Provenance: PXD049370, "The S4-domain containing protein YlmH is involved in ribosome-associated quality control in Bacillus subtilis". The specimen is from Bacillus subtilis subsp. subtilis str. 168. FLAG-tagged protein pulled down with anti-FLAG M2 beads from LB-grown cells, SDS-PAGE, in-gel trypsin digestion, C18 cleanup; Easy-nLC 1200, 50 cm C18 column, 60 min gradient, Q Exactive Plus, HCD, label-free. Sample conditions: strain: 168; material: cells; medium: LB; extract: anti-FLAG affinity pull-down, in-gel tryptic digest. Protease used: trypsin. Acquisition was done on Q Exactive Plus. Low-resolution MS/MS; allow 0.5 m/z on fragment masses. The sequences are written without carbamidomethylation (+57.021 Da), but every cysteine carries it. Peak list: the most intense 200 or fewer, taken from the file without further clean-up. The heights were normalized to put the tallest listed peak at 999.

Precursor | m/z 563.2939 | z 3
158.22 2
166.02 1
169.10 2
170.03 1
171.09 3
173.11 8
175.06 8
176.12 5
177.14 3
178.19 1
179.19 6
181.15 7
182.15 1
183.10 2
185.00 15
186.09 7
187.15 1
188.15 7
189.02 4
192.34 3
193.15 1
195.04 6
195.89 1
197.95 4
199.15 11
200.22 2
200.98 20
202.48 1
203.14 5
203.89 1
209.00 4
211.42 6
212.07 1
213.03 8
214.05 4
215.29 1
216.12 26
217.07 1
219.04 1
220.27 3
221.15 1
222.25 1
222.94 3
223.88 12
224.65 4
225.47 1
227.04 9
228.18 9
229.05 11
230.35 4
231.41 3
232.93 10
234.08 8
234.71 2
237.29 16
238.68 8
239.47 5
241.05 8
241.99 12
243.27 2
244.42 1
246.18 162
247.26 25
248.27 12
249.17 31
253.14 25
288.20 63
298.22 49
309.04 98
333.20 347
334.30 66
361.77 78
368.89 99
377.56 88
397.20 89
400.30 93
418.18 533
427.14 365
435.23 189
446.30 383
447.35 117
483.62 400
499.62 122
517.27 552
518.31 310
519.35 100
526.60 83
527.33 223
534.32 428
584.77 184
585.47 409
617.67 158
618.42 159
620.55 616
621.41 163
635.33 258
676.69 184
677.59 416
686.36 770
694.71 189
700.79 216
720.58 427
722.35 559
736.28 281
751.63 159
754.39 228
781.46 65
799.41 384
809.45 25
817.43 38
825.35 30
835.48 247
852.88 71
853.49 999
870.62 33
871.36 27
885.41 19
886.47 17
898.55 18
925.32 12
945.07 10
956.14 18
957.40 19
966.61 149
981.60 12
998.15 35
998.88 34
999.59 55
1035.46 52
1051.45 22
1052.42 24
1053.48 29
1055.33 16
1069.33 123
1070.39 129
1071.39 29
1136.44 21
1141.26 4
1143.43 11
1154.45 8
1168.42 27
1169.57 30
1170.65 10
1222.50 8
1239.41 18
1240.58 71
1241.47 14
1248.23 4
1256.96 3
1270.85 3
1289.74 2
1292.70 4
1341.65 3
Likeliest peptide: [+26.0157]-DRPEETVISTVM[+15.9949]LR
Probability: 0.70
Alternatives: none
Assignments: 853.49 = b7, 722.35 = y6, 517.27 = y4-NH3, 418.18 = y7++ or b7-H2O++, 534.32 = y4, 483.62 = b8++, 427.14 = b7++, 736.28 = b6-H2O, 635.33 = y5, 835.48 = y7, 754.39 = b6, 527.33 = b9++, 700.79 = b12++, 435.23 = y3, 618.42 = b11-H2O++ or y5-NH3, 966.61 = b8, 377.56 = b6++, 361.77 = y6++, 288.20 = y2, 298.22 = b2, 817.43 = y7-H2O, 1053.48 = b9